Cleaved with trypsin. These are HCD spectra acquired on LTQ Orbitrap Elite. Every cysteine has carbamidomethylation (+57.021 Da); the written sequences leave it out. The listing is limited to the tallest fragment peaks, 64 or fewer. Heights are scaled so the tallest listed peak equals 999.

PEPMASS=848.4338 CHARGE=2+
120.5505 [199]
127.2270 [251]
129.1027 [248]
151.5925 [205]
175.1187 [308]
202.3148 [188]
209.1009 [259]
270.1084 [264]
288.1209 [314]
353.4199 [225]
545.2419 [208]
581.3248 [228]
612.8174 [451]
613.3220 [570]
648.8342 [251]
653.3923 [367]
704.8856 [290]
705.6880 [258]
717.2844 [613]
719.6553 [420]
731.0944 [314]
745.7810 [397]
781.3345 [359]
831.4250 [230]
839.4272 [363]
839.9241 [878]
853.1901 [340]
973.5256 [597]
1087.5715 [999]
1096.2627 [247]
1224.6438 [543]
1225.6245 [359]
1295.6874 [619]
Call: ATDIAHNCGLQQVLR (90%)
Molecular formula: C70H118N24O23S | Calculated mass: 1694.8522 Da | Precursor mass error: +0.5 ppm | Explained intensity: 50% | Bond coverage: 6 of 14 | Stretches of unproven order: A1-D3, C8-L14
Interpreted peaks:
| m/z | ion |
|---|---|
| 175.1187 | y(1) |
| 973.5256 | y(8) |
| 1087.5715 | y(9) |
| 1224.6438 | y(10) |
| 612.8174 | y(10)(2+) |
| 1295.6874 | y(11) |
| 704.8856 | y(12)(2+) |
| 288.1209 | b(3) |
| 270.1084 | b(3)-18 |
| 839.4272 | parent-18(2+) |
| 839.9241 | parent-17(2+) |
| 613.3220 | y(10)(2+) 13C |